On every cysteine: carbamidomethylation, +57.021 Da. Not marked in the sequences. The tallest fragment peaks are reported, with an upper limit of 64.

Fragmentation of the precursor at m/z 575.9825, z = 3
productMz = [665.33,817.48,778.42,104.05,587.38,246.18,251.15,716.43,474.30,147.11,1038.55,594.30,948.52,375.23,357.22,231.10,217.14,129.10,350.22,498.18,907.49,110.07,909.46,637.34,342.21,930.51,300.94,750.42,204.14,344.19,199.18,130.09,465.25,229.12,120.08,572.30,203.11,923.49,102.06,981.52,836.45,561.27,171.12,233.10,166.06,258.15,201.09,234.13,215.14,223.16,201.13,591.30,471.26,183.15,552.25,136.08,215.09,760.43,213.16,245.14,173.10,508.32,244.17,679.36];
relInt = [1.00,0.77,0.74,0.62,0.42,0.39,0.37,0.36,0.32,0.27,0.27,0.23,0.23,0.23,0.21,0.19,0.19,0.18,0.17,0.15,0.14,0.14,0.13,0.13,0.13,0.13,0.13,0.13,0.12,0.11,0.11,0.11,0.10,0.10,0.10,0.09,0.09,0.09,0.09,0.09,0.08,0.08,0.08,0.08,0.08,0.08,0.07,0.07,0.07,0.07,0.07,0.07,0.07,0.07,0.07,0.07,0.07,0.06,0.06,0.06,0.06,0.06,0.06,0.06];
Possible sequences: {"LHVDEALMTELVEVK": 0.99}
Modified residues: none; Elemental formula: C76H128N18O25S; Monoisotopic mass: 1724.9019 Da; Bond coverage: 13 of 14; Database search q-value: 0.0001; Measured neutral mass: 1724.926 Da; Order not fixed by the main ion series: L1-H2
Assigned peaks: 147.11 is y(1) | 246.18 is y(2) | 375.23 is y(3) | 474.30 is y(4) | 587.38 is y(5) | 716.43 is y(6) | 817.48 is y(7) | 948.52 is y(8) | 251.15 is b(2) | 350.22 is b(3) | 465.25 is b(4) | 594.30 is b(5) | 665.33 is b(6) | 778.42 is b(7) | 909.46 is b(8) | 129.10 is y(1)-H2O | 130.09 is y(1)-NH3 | 357.22 is y(3)-H2O | 930.51 is y(8)-H2O | 561.27 is b(10)-H2O 2+ | 223.16 is a(2) | 637.34 is a(6) | 750.42 is a(7) | 173.10 is int(EA-CO) | 201.09 is int(EA) | 201.13 is int(VE-CO) | 203.11 is int(TE-CO) | 213.16 is int(LV) | 215.09 is int(MT-H2O) | 217.14 is int(LM-CO) | 229.12 is int(VE) | 231.10 is int(TE) | 233.10 is int(MT) | 245.14 is int(LM) | 342.21 is int(ELV) | 344.19 is int(TEL) | 102.06 is immonium E | 104.05 is immonium M | 110.07 is immonium H

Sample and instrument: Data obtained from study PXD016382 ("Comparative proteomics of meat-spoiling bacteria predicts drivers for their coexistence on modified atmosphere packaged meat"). Experimental condition: material: bacterial cells; medium: meat simulation medium; time: exponential growth phase. The protease used was trypsin. Fragmentation was carried out by HCD, with Q Exactive HF-X as the instrument.